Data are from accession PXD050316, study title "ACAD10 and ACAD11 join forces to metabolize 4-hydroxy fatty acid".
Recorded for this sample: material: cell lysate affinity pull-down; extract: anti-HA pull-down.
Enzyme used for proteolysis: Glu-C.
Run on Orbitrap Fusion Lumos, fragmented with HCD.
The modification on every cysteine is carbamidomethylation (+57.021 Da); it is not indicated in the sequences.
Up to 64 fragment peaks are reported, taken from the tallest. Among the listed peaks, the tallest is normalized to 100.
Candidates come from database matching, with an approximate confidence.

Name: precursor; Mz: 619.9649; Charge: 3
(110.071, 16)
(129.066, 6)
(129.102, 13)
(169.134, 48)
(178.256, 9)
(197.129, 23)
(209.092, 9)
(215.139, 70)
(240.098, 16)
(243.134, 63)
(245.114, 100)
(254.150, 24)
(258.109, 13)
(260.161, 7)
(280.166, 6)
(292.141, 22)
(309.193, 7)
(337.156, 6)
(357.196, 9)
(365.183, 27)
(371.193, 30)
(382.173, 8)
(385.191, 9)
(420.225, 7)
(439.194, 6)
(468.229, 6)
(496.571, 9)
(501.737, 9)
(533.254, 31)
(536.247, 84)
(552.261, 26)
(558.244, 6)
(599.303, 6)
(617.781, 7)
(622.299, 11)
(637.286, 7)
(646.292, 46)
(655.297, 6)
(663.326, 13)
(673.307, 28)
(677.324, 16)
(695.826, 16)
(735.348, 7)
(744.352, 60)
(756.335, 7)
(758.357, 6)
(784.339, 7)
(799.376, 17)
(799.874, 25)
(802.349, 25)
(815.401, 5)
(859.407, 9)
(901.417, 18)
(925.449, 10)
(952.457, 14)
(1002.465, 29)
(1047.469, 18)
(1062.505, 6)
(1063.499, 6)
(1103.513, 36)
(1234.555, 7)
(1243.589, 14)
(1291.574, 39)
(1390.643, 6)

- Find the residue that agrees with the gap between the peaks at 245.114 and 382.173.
  Gap of 137.059 observed, consistent with residue mass 137.059 for histidine (H).

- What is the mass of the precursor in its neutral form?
  Taking the proton mass 1.00728 off the m/z and then multiplying by 3 gives 1856.873 Da.

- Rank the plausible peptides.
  {"LEQPVGMTTVEHPGHPE": "99%"}

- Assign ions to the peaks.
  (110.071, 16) [immonium H]
(129.066, 6) [none]
(129.102, 13) [none]
(169.134, 48) [int PV-CO]
(178.256, 9) [none]
(197.129, 23) [int PV]
(209.092, 9) [none]
(215.139, 70) [a2]
(240.098, 16) [int EQ-H2O]
(243.134, 63) [b2]
(245.114, 100) [y2]
(254.150, 24) [int PVG]
(258.109, 13) [int EQ]
(260.161, 7) [none]
(280.166, 6) [none]
(292.141, 22) [int HPG]
(309.193, 7) [none]
(337.156, 6) [y6(2+)]
(357.196, 9) [none]
(365.183, 27) [none]
(371.193, 30) [b3]
(382.173, 8) [y3]
(385.191, 9) [int PVGM]
(420.225, 7) [none]
(439.194, 6) [y4]
(468.229, 6) [none]
(496.571, 9) [y14(3+)]
(501.737, 9) [y9(2+)]
(533.254, 31) [none]
(536.247, 84) [y5]
(552.261, 26) [y10(2+)]
(558.244, 6) [none]
(599.303, 6) [none]
(617.781, 7) [y11(2+)]
(622.299, 11) [none]
(637.286, 7) [y12-H2O(2+)]
(646.292, 46) [y12(2+)]
(655.297, 6) [y6-H2O]
(663.326, 13) [none]
(673.307, 28) [y6]
(677.324, 16) [none]
(695.826, 16) [y13(2+)]
(735.348, 7) [y14-H2O(2+)]
(744.352, 60) [y14(2+)]
(756.335, 7) [none]
(758.357, 6) [none]
(784.339, 7) [y7-H2O]
(799.376, 17) [y15-H2O(2+)]
(799.874, 25) [y15-NH3(2+)]
(802.349, 25) [y7]
(815.401, 5) [none]
(859.407, 9) [none]
(901.417, 18) [y8]
(925.449, 10) [none]
(952.457, 14) [none]
(1002.465, 29) [y9]
(1047.469, 18) [none]
(1062.505, 6) [none]
(1063.499, 6) [none]
(1103.513, 36) [y10]
(1234.555, 7) [y11]
(1243.589, 14) [none]
(1291.574, 39) [y12]
(1390.643, 6) [y13]